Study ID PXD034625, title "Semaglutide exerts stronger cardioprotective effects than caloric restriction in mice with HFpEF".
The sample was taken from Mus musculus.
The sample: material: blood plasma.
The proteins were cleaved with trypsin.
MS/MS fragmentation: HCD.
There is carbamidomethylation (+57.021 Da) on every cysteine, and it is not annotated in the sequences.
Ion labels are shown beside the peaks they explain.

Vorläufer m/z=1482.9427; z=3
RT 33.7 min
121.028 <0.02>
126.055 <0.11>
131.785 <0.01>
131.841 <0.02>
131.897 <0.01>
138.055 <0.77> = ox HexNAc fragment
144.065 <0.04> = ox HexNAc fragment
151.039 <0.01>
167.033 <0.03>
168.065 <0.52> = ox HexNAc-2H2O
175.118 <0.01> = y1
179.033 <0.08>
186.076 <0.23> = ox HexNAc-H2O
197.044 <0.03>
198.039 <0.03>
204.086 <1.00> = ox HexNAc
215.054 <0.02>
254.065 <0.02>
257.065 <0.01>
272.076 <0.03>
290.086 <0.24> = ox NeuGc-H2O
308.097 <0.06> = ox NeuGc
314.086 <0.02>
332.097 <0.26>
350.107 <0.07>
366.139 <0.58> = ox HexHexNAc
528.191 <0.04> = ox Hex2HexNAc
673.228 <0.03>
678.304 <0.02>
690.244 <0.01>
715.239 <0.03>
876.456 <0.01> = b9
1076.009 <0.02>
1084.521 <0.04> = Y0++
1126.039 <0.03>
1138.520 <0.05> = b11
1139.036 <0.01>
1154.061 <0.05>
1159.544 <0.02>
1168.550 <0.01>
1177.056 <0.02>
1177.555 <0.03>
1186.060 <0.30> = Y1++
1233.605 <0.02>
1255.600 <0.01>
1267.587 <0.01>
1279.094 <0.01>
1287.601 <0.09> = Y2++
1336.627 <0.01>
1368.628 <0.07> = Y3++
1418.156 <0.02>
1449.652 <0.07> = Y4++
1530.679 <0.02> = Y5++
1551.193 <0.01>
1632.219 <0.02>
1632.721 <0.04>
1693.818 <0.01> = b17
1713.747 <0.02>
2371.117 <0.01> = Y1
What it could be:
- YKGTAGNALM(+15.99)DGASQLVGEN(+2277.79)R picked at isotope +1 0.90
Share of listed intensity explained: 77%; Cleavages seen: 4 of 20